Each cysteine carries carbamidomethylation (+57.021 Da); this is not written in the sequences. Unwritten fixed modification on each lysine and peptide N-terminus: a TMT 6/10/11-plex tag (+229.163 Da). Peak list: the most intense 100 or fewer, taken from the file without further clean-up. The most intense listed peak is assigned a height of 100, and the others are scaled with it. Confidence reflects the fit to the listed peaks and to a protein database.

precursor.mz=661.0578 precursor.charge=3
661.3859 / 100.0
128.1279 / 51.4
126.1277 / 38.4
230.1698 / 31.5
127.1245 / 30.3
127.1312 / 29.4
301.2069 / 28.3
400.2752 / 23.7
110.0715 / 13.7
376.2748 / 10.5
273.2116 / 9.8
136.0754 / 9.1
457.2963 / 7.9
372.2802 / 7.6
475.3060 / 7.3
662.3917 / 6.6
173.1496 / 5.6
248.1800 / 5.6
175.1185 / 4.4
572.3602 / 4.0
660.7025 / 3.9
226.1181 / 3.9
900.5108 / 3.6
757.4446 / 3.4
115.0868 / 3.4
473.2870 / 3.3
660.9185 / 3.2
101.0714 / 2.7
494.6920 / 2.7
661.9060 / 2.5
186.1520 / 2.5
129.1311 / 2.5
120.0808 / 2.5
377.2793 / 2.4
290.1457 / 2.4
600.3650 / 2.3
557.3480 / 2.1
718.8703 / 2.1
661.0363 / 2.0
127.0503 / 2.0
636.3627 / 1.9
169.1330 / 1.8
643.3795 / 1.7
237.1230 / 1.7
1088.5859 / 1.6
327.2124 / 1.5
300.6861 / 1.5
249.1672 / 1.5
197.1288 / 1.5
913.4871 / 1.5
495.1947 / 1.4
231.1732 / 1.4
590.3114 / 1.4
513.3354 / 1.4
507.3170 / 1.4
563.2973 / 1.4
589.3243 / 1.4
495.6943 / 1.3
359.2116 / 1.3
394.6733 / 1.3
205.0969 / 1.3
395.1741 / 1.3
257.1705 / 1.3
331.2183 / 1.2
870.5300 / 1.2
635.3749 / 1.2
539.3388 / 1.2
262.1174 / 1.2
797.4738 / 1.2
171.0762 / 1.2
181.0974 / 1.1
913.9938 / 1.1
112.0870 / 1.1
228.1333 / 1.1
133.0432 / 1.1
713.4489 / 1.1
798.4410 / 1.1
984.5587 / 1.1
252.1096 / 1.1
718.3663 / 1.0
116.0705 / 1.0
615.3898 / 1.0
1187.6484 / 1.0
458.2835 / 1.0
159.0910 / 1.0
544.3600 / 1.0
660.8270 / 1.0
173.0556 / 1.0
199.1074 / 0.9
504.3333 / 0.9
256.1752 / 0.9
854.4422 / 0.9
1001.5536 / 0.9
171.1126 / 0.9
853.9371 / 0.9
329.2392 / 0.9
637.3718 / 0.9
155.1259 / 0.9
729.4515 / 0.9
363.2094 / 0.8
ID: GLPPYIQNGVISHK
Match confidence: almost certain
Alternative assignments: none close
Mods: only the fixed ones | Chemical formula: C86[13C]8H151N21[15N]2O23 | Precursor mass error: -2.3 ppm | Explained intensity: 48% | Backbone bonds with an ion: 7 of 13 | Protein's organism: Bos taurus | Neutral mass: 1980.152 Da | Specificity: one end was not made by the enzyme | Residues the ladder does not order: G1-L2, P3-Y5, Q7-V10
Assigned peaks:
101.0714  immonium Q
110.0715  immonium H
126.1277  tag reporter
127.1245  tag reporter
127.1312  tag reporter
128.1279  tag reporter
129.1311  tag reporter
136.0754  immonium Y
230.1698  cleaved tag
231.1732  cleaved tag 13C
257.1705  y2 2+
300.6861  y3 2+
372.2802  a2
376.2748  y1
377.2793  y1 13C
400.2752  b2
513.3354  y2
600.3650  y3
713.4489  y4
729.4515  a5
757.4446  b5
870.5300  b6

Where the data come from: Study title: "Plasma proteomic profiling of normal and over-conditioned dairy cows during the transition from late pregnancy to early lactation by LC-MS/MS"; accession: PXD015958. Biological source: Bos taurus. Sample details: strain: Holstein; material: blood plasma. Digest: trypsin. What were the spectra measured on? Q Exactive Plus.